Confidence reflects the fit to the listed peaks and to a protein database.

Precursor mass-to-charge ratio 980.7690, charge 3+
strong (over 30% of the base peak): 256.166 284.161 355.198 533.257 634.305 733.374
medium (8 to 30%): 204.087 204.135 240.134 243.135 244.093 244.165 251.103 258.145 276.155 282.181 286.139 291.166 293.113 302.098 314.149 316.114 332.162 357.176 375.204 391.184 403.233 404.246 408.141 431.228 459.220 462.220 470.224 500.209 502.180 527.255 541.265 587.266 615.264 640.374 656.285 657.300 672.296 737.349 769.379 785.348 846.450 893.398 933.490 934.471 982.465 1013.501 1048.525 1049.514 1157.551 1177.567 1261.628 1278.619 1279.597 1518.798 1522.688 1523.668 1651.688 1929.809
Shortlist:
  [+42.0106]-AAVADGEELLDYEDETEDSLVTAADEK - 98%
Modifications: acetylation on the N-terminus
Elemental formula: C123H190N28O55
Precursor error: -2.7 ppm
Explained intensity: 60%
Bond coverage: 17 of 26
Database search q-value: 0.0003
Source protein: RNA helicase (M513_06654, A0A085M5G1)
Order not fixed by the main ion series: A1-V3, G6-E7, E8-L10, D11-E13, D14-E15, E26-K27
Peak identities: internal-EL at 243.135 | internal-ADG at 244.093 | a3 at 256.166 | y2-H2O at 258.145 | y2 at 276.155 | b3 at 284.161 | internal-VAD at 286.139 | internal-YE at 293.113 | internal-DGE at 302.098 | internal-GEE at 316.114 | b4 at 355.198 | internal-AVAD at 357.176 | y3 at 391.184 | internal-DYE at 408.141 | y4 at 462.220 | b5 at 470.224 | y5 at 533.257 | y6 at 634.305 | b7 at 656.285 | y7 at 733.374 | y8 at 846.450 | y9 at 933.490 | y10 at 1048.525 | y11 at 1177.567 | y12 at 1278.619 | y14 at 1522.688 | y17 at 1929.809

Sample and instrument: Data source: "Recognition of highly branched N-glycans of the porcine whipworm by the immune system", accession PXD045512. Species: Trichuris suis. The digest was prepared with trypsin. The instrument was Q Exactive.